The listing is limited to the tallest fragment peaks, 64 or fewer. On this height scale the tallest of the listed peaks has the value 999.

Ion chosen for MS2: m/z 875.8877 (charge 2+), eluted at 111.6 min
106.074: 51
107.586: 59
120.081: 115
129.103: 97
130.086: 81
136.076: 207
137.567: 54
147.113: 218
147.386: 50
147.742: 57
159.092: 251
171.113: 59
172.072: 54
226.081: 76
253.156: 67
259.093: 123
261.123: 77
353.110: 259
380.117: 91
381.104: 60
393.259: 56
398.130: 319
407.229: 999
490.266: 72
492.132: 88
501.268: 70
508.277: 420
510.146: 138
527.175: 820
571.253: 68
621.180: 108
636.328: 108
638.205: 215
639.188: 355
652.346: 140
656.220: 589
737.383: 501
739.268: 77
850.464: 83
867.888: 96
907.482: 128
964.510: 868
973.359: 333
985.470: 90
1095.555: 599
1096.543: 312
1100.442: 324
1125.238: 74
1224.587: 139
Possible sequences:
1) (pyro)-QDGNEEMGGITQTPYK, probability 99%
Share of listed intensity explained: 72%
Bonds covered: 11 of 15
From protein: T-cell surface glycoprotein CD3 epsilon chain (CD3E, P07766)
Organism: Homo sapiens
Measured neutral mass: 1749.761 Da
Order not fixed by the main ion series: Q1-N4, P14-Y15
Labelled peaks: 129.103: y(1)-H2O, 130.086: y(1)-NH3, 136.076: Y immonium, 147.113: y(1), 171.113: int GI, 172.072: int GN, 259.093: int EE, 261.123: int PY, 380.117: b(4)-H2O, 381.104: b(4)-NH3, 398.130: b(4), 407.229: y(3), 490.266: y(4)-H2O, 508.277: y(4), 510.146: b(5)-NH3, 527.175: b(5), 636.328: y(5), 638.205: b(6)-H2O, 639.188: b(6)-NH3, 656.220: b(6), 737.383: y(6), 850.464: y(7), 907.482: y(8), 964.510: y(9), 1095.555: y(10), 1224.587: y(11)

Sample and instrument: Sample source (organism): Homo sapiens. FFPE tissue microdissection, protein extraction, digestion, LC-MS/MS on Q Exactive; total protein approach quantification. For these spectra the fragmentation method was HCD.